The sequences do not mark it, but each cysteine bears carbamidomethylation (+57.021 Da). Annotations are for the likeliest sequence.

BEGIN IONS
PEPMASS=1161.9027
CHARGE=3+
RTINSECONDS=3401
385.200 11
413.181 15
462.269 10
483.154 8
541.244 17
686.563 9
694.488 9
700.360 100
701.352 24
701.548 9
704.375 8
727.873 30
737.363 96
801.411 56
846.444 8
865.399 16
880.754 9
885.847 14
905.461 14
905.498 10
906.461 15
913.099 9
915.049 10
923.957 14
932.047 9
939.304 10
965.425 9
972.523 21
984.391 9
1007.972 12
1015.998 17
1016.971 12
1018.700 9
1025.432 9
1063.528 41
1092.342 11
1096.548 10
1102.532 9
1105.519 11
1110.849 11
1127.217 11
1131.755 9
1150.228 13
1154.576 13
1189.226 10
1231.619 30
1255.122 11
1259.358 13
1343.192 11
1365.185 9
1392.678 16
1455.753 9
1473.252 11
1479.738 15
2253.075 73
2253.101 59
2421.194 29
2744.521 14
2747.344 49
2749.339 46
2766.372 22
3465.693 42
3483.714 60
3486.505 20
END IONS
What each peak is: y(6) 700.360, y(7) +T 801.411, y(14)^2 727.873, y(22) 2253.101, y(24) +PA 2421.194, y(28) 2747.344, b(6) 541.244, b(8) +PV 737.363, b(10) +PA 905.461, b(12) +GT 1063.528, b(14) +PA 1231.619, y(28)-H2O^2 1365.185, b(30)-H2O 2766.372, p 3483.714, internal PPAPV 462.269, b(10) M+1 906.461
Top hit: GAM[+15.9949]PPAPVPAGTPAPPGPATMM[+15.9949]PDGTLGLTPPTTER (0.35); else GAM[+15.9949]PPAPVPAGTPAPPGPATM[+15.9949]MPDGTLGLTPPTTER (0.25)
Positional isomers that this scan does not fully resolve.

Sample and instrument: Species sampled: Homo sapiens. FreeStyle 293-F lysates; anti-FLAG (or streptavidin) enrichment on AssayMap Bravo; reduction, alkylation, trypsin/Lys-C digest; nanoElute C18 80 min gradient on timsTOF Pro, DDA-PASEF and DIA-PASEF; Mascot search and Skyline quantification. Recorded for this sample: strain: FreeStyle 293-F; material: cells; treatment: biotinylated GCGR antagonist; dose: 1 µM; time: 10 min. The proteins underwent trypsin digestion.